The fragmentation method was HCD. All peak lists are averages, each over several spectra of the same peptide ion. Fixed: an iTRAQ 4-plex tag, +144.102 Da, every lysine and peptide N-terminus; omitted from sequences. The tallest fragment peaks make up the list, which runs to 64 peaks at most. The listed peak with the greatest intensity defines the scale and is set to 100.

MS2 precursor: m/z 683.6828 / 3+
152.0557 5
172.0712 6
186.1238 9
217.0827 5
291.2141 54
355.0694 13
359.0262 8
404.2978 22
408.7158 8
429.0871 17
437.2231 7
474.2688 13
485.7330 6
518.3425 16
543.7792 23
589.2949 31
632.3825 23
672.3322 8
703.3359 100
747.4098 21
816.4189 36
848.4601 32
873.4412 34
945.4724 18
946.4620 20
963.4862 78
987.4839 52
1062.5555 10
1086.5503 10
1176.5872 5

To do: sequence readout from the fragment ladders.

Precursor m/z = 683.6828, charge = 3+, neutral mass = 2048.027 Da.

The y ions, taken from the C-terminus, build up from water plus a proton (19.018):
y1 291.2141: +272.1963 = K(+144.10)
y2 404.2978: +113.0837 = L/I
y3 518.3425: +114.0447 = N
y4 632.3825: +114.0400 = N
y5 747.4098: +115.0273 = D
y6 848.4601: +101.0503 = T
y7 963.4862: +115.0261 = D
y8 1062.5555: +99.0693 = V
y9 1176.5872: +114.0317 = N
Gap between the last y ion and the whole peptide (MH+): 872.45 = unidentified residues

b ladder, starting at 1.007 for a proton, read from the N-terminus:
b(n) 474.2688: +473.2615 = unidentified residues
b(n) 589.2949: +115.0261 = D
b(n) 703.3359: +114.0410 = N
b(n) 816.4189: +113.0830 = L/I
b(n) 873.4412: +57.0223 = G
b(n) 987.4839: +114.0427 = N
b(n) 1086.5503: +99.0664 = V

The steps fix (473.2615 Da)DNLGNVDTDNNLK, where a mass stands for residues that they leave open. Leu and Ile weigh the same, so both are written L.

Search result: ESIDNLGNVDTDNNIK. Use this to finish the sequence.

473.2615: [iTRAQ4plex]-ESI, 473.261 by calculation
The peptide's calculated mass is 2048.027 Da.

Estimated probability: 0.99
Fragment assignments: 291.2141 y1 | 404.2978 y2 | 518.3425 y3 | 632.3825 y4 | 747.4098 y5 | 848.4601 y6 | 963.4862 y7 | 1062.5555 y8 | 1176.5872 y9 | 474.2688 b3 | 589.2949 b4 | 703.3359 b5 | 816.4189 b6 | 873.4412 b7 | 987.4839 b8 | 1086.5503 b9 | 945.4724 y7-H2O | 946.4620 y7-NH3 | 172.0712 GN internal | 217.0827 DT internal